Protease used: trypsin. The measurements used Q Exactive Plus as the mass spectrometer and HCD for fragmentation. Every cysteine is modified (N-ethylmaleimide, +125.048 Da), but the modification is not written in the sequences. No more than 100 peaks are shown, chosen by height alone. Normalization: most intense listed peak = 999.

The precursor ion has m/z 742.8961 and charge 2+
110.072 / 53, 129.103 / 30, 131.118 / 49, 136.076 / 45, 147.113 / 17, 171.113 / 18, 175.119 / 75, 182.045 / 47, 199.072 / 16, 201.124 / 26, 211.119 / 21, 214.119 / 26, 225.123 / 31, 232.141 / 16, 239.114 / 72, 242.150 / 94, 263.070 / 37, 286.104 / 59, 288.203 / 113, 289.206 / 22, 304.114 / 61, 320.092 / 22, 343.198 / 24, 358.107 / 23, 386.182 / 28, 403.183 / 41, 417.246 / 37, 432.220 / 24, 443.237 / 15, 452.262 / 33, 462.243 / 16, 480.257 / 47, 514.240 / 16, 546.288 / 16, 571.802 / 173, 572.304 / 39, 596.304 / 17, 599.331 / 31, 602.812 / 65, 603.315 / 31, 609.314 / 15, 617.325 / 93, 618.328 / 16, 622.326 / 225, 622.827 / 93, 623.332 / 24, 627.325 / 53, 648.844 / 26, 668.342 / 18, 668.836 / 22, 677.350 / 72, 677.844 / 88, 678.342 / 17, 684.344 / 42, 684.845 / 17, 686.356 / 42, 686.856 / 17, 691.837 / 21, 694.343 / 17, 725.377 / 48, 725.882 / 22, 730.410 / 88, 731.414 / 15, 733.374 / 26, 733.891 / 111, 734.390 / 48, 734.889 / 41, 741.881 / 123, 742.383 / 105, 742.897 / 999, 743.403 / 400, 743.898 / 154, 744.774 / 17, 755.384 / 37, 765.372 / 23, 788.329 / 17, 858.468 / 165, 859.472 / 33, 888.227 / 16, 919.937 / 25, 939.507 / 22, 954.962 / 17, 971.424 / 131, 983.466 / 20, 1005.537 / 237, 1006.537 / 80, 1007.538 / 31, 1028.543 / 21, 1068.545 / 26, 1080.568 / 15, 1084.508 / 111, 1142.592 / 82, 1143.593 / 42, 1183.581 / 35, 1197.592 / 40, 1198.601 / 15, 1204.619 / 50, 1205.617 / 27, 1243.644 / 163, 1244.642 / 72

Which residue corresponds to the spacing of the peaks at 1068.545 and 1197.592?
The difference is 129.047, which corresponds to glutamate (E), residue mass 129.043.

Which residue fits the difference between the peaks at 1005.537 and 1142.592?
Gap 137.055: histidine (H), residue mass 137.059.

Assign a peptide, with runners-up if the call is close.
IQTHFQLAEELR [99%]

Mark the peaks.
110.072 (immonium H) | 175.119 (y1) | 211.119 (int(TH-CO)) | 225.123 (b2-NH3) | 239.114 (int(TH)) | 242.150 (b2) | 288.203 (y2) | 289.206 (y2 isotope) | 343.198 (b3) | 386.182 (int(THF)) | 417.246 (y3) | 452.262 (a4) | 462.243 (b4-H2O) | 480.257 (b4) | 514.240 (int(QTHF)) | 546.288 (y4) | 571.802 (y9++) | 572.304 (y9++ isotope) | 599.331 (a5) | 609.314 (b5-H2O) | 617.325 (y5) | 618.328 (y5 isotope) | 622.326 (y10++) | 622.827 (y10++ isotope) | 623.332 (y10++ 2nd isotope) | 627.325 (b5) | 677.350 (y11-H2O++) | 677.844 (y11-NH3++) | 678.342 (y11-NH3++ isotope) | 686.356 (y11++) | 686.856 (y11++ isotope) | 730.410 (y6) | 731.414 (y6 isotope) | 733.891 (prec-H2O++) | 734.390 (prec-H2O++ isotope) | 734.889 (prec-H2O++ 2nd isotope) | 742.897 (prec++) | 743.403 (prec++ isotope) | 743.898 (prec++ 2nd isotope) | 755.384 (b6) | 858.468 (y7) | 859.472 (y7 isotope) | 939.507 (b8) | 1005.537 (y8) | 1006.537 (y8 isotope) | 1007.538 (y8 2nd isotope) | 1068.545 (b9) | 1142.592 (y9) | 1143.593 (y9 isotope) | 1197.592 (b10) | 1198.601 (b10 isotope) | 1243.644 (y10) | 1244.642 (y10 isotope)
Apparently also in the isolation window: SSEVLCPVDEAGR, 2+, precursor 743.85. Ions: 232.141 (y2) | 304.114 (b3) | 403.183 (b4) | 432.220 (y4) | 971.424 (y8) | 1084.508 (y9) | 1183.581 (y10)